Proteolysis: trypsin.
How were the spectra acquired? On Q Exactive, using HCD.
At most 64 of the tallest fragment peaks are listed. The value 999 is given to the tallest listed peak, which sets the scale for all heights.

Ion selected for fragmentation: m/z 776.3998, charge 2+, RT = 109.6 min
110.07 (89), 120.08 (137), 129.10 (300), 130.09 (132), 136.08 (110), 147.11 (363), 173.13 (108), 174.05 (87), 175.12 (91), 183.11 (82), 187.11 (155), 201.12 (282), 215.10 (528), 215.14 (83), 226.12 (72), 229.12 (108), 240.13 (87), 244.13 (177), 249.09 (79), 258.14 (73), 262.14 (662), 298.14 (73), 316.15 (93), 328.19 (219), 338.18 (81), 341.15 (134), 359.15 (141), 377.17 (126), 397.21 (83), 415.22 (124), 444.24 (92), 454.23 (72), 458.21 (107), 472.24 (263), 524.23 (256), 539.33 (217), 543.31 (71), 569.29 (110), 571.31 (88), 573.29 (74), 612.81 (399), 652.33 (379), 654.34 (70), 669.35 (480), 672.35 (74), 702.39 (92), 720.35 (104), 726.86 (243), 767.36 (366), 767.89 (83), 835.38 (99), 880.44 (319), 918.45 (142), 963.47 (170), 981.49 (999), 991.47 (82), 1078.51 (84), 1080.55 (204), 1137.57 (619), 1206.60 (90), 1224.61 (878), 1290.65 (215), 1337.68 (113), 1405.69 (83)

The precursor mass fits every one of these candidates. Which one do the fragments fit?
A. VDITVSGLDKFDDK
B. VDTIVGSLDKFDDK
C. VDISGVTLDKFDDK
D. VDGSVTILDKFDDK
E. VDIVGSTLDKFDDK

C, VDISGVTLDKFDDK. Match counts for b and y ions: 17 for A, 15 for B, 23 for C, 15 for D and 19 for E.

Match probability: 0.99
Fragment matches:
147.11  y1
262.14  y2
377.17  y3
524.23  y4
652.33  y5
767.36  y6
880.44  y7
981.49  y8
1080.55  y9
1137.57  y10
569.29  y10^2
1224.61  y11
612.81  y11^2
669.35  y12^2
726.86  y13^2
215.10  b2
328.19  b3
415.22  b4
472.24  b5
571.31  b6
672.35  b7
1290.65  b12
1405.69  b13
129.10  y1-H2O
130.09  y1-NH3
244.13  y2-H2O
359.15  y3-H2O
963.47  y8-H2O
1206.60  y11-H2O
397.21  b4-H2O
454.23  b5-H2O
654.34  b7-H2O
187.11  a2
444.24  a5
543.31  a6
173.13  IS-CO internal
183.11  IS-H2O internal
201.12  IS internal
215.14  TL internal
229.12  DI internal
240.13  ISG-H2O internal
258.14  ISG internal
298.14  DIS-H2O internal
316.15  DIS internal
120.08  imm F